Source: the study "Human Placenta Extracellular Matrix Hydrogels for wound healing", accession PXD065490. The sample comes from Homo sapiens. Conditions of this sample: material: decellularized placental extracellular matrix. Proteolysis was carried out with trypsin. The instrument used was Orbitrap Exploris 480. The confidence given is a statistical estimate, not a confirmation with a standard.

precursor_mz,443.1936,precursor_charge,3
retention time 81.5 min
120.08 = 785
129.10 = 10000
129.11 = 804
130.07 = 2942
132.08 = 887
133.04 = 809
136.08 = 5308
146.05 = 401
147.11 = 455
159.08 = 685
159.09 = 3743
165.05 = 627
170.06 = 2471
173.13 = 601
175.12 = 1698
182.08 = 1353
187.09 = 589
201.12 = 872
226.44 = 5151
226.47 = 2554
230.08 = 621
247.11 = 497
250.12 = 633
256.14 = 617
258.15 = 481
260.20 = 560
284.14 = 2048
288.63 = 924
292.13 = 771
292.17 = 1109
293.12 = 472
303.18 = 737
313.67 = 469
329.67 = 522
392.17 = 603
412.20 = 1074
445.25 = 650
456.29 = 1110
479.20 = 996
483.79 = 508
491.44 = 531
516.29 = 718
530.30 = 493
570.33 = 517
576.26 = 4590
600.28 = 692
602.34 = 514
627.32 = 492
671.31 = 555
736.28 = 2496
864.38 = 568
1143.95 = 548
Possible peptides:
  WNYKC(+57.02)PSGC(+57.02)R, probability 0.99
Monoisotopic mass: 1326.5598 Da
Precursor mass error: -0.6 ppm
Intensity explained: 32%
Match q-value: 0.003
Protein match: Fibrinogen alpha chain (FGA, P02671)
Cleavage: one end was not made by the enzyme
Residues the ladder does not order: W1-Y3, G8-C9
Ion assignments: 129.11 imm R, 133.04 imm C(cam), 136.08 imm Y, 159.09 imm W, 175.12 y1, 288.63 y5^2, 392.17 y3, 479.20 y4, 576.26 y5, 736.28 y6, 864.38 y7